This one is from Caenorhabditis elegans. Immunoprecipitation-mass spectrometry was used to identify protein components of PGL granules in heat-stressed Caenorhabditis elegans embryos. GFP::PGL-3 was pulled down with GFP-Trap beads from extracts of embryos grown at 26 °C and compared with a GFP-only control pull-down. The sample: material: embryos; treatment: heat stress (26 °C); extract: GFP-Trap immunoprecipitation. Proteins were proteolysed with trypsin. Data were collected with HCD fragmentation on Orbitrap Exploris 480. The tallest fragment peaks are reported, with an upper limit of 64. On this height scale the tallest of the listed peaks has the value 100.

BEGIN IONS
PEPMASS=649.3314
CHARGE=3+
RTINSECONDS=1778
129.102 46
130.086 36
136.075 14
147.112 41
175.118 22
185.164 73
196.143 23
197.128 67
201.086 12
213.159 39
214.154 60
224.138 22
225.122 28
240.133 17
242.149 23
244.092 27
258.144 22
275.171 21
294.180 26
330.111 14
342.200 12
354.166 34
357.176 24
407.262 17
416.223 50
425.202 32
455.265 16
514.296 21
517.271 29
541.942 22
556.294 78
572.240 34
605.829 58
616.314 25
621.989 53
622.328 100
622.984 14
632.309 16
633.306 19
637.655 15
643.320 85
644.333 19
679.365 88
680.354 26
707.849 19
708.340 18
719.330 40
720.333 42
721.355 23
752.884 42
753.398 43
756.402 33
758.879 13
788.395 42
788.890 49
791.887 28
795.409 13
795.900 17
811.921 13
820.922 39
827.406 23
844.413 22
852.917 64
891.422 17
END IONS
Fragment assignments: y1 +K (147.112), y2 +Q (275.171), y5 +PAA (514.296), y9^2 (455.265), y11^2 +SD (556.294), y12^2 +V (605.829), y13^2 +F (679.365), y14^2 +M[+15.9949] (752.884), y15^2 +A (788.395), y16^2 +E (852.917), b2 +QL (242.149), y1-H2O (129.102), y1-NH3 (130.086), y2-NH3 (258.144), y15-CH4SO^2 (756.402), y16-CH4SO^2 (820.922), y16-NH3^2 (844.413), b2-H2O (224.138), b2-NH3 (225.122), b3-NH3 (354.166), b4-NH3 (425.202), b5-NH3 (572.240), b15-H2O^2 (791.887), b16-H2O^2 (827.406), a2 (214.154), prec-H2O^3 (643.320), internal-EA (201.086), internal-PAA (240.133), y15^2+i (788.890)
What it could be: {"QLEAM[+15.9949]FVSDRPAAPAAQK": "very strong"}
Precursor error: -0.2 ppm
Explained intensity: 53%
Backbone bonds with an ion: 10 of 17
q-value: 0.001
Organism: Caenorhabditis elegans
Neutral mass: 1944.972 Da
Residues whose order the peaks leave open: Q1-L2, S8-D9, R10-A13, P14-A16